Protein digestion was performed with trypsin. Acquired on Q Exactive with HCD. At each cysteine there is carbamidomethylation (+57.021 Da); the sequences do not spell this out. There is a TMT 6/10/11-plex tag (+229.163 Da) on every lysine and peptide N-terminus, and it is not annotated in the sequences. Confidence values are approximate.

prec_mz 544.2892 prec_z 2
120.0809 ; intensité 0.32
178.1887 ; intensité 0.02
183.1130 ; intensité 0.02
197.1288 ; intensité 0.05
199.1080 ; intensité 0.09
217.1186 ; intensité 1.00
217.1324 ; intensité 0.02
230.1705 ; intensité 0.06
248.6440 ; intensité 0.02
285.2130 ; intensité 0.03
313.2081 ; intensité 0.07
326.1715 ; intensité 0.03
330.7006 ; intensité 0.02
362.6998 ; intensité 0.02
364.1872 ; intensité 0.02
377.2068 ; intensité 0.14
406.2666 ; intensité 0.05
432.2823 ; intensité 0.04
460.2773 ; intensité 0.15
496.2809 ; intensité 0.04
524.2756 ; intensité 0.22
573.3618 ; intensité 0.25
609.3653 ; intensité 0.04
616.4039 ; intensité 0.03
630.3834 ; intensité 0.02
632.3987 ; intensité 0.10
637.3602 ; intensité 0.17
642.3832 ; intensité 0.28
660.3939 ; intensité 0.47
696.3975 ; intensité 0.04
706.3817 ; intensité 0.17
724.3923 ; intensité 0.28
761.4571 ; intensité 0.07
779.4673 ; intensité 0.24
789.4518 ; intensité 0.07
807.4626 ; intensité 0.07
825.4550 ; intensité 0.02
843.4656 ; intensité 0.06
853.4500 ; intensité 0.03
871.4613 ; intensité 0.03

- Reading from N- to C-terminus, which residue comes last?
  It is threonine (T).

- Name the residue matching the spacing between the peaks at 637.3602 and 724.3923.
  A residue mass of 87.0320, that of serine (S), matches the observed gap of 87.0321.

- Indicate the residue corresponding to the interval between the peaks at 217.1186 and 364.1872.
  The residue mass of phenylalanine (F) is 147.0684, which matches the gap of 147.0686.

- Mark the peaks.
  y2 217.1186
y3 364.1872
b1 377.2068
b2 524.2756
b3 637.3602
b4 724.3923
b5 871.4613
y2-H2O 199.1080
b2-CH4SO 460.2773
b3-CH4SO 573.3618
b4-CH4SO 660.3939
b4-H2O 706.3817
b5-CH4SO 807.4626
b5-H2O 853.4500
a2 496.2809
a3 609.3653
a4 696.3975
a5 843.4656
imm(F) 120.0809
tag ion 230.1705

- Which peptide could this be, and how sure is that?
  1) M[+15.9949]FLSFPT (confidence 0.99)

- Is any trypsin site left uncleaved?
  It has none.

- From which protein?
  Hemoglobin subunit alpha (HBA1, P69905), residues 33 to 39 (not unique: other genes encoding it, 1).

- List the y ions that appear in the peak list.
  y2 and y3.

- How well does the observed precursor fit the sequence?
  The calculated m/z comes out at 544.2884, for an error of +1.5 ppm.